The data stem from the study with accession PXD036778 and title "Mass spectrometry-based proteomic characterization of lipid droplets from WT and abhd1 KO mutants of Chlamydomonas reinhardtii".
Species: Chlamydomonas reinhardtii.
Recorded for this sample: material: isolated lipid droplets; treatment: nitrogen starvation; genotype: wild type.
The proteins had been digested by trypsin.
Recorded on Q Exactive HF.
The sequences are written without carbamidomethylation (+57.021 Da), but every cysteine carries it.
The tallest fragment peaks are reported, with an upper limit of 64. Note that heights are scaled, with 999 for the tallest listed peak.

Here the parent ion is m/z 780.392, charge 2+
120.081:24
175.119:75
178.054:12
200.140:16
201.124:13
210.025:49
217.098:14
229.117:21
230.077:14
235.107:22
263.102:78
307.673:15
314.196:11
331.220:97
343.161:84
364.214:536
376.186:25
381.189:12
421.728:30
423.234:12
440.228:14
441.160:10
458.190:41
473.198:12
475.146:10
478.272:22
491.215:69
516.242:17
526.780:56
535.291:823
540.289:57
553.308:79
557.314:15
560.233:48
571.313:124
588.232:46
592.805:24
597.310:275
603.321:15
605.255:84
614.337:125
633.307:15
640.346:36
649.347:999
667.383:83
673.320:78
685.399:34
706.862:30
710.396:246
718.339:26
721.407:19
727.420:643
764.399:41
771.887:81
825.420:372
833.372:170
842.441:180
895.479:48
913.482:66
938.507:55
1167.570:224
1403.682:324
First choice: FDIDNIDIGPERR [almost certain]
Formula: C67H106N20O23
Monoisotopic mass: 1558.7740 Da
Explained intensity: 83%
Cleavages seen: 11 of 12
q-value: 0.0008
From protein: Betaine lipid synthase (BTA1, Q6DN05)
Protein positions: 222-234
Protein's organism: Chlamydomonas reinhardtii
Fragment matches:
imm(F)	120.08
y1	175.12
internal DI-CO	201.12
internal DI	229.12
internal DN	230.08
a2	235.11
b2	263.10
y2-NH3	314.20
y2	331.22
internal IDN	343.16
y6++	364.21
b3	376.19
y7++	421.73
internal GPER	440.23
internal DIDN	458.19
b4-H2O	473.20
y8++	478.27
b4	491.22
y9-NH3++	526.78
y9++	535.29
y4-NH3	540.29
y4	557.31
b5-NH3	588.23
y10++	592.81
y5-NH3	597.31
b5	605.26
y5	614.34
y11-H2O++	640.35
y11++	649.35
y12++	706.86
y6-NH3	710.40
b6	718.34
y6	727.42
precursor-NH3++	771.89
y7-NH3	825.42
b7	833.37
y7	842.44
y8-NH3	938.51
y10-NH3	1167.57